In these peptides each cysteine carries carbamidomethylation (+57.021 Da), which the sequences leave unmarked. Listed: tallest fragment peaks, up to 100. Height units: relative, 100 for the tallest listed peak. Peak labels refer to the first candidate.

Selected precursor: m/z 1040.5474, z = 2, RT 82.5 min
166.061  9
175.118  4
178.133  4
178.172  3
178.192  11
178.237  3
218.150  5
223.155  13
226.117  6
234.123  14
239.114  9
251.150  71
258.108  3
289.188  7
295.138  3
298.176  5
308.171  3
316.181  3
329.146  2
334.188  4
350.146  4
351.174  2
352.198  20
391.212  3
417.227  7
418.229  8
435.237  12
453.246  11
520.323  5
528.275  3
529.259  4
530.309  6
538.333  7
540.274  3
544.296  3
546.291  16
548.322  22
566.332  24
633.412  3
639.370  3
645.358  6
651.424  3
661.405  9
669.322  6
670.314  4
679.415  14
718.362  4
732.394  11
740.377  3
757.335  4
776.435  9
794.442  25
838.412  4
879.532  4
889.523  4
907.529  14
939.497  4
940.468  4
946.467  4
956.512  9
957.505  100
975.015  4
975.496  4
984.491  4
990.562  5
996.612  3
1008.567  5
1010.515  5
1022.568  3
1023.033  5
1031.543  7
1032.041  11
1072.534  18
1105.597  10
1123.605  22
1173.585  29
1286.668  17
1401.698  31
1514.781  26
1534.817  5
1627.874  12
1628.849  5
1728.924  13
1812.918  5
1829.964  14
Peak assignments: y2 = 218.150; a2 = 223.155; int PQ = 226.117; int HT = 239.114; b2 = 251.150; int QQ[+0.9840] = 258.108; y3 = 289.188; int QQ[+0.9840]A = 329.146; b3-18 = 334.188; b3 = 352.198; y4 = 418.229; b4-18 = 435.237; b4 = 453.246; y5-17 = 529.259; a5 = 538.333; y5 = 546.291; b5-18 = 548.322; b5 = 566.332; y6 = 645.358; a6 = 651.424; b6-18 = 661.405; int PQSVQQ[+0.9840] = 669.322; b6 = 679.415; y7 = 732.394; b7-18 = 776.435; b7 = 794.442; a8 = 879.532; b8-18 = 889.523; b8 = 907.529; y9-18 = 939.497; y9-17 = 940.468; y9 = 957.505; y18-18^2 = 975.015; y18-17^2 = 975.496; b9-18 = 990.562; b9 = 1008.567; p-18^2 = 1031.543; p-17^2 = 1032.041; y10 = 1072.534; b10-18 = 1105.597; b10 = 1123.605; y11 = 1173.585; y12 = 1286.668; y13 = 1401.698; y14 = 1514.781; b14 = 1534.817; y15 = 1627.874; y16 = 1728.924; y17-17 = 1812.918; y17 = 1829.964
Peptide call: LHTTLLDITDPQSVQQ[+0.9840]AAK
Chance of being right: 95%
Lower-ranked matches: nothing close
Modifications: deamidation on Q16; Calculated mass: 2079.0848 Da; Precursor error: -2.2 ppm; Matched intensity: 81%; Bond coverage: 15 of 18; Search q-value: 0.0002; Protein: Retinol dehydrogenase 5 (RDH5, Q92781)

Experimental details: Biological source: Homo sapiens. Conditions of this sample: material: retinal pigment epithelium, organelle-enriched fraction; clinical group: early AMD (Minnesota Grading System stage 2). Digestion of the proteins employed trypsin. Measurements were performed with Orbitrap Fusion Lumos as the instrument.